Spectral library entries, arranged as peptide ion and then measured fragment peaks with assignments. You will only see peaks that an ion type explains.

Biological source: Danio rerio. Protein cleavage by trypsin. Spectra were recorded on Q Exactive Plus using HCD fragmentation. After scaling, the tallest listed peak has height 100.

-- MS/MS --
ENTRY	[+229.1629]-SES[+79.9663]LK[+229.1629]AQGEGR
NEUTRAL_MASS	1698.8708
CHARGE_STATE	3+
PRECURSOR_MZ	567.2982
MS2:
[534.637,100] = precursor-H3PO4^3
[230.170,13] = cleaved tag
[232.140,10] = y2
[544.324,5] = y8^2
[685.887,5] = b9-H3PO4^2
[175.118,5] = y1
[561.291,4] = precursor-H2O^3
[515.263,4] = b3-H3PO4
[112.087,3] = R-NH3 immonium
[546.263,3] = y5
[446.245,2] = b2
[578.828,2] = y9-H3PO4^2
[734.872,2] = b9^2
[617.299,2] = y6
[158.092,2] = y1-NH3
[592.853,2] = b7-H3PO4^2
[487.781,2] = y7^2
Probability correct: 95%

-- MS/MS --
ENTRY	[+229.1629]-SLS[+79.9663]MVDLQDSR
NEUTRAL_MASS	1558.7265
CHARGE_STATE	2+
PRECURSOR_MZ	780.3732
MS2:
[731.376,100] = precursor-H3PO4^2
[262.149,45] = y2
[230.168,22] = cleaved tag
[618.315,19] = y5
[844.437,15] = b6-H3PO4
[1200.604,13] = b9-H3PO4
[175.118,8] = y1
[499.304,8] = b3-H3PO4
[317.200,8] = b1
[430.283,6] = b2
[963.449,4] = y8
[729.411,4] = b5-H3PO4
[1032.470,4] = y9-H3PO4
[733.337,4] = y6
[158.091,3] = y1-NH3
[245.123,3] = y2-NH3
[630.343,3] = b4-H3PO4
[402.288,3] = a2
[1145.548,3] = y10-H3PO4
[771.356,2] = precursor-H2O^2
[112.086,2] = R-NH3 immonium
[942.413,2] = b6
[101.071,2] = Q immonium
[957.519,2] = b7-H3PO4
[832.410,2] = y7
[289.205,2] = a1
Probability correct: 99%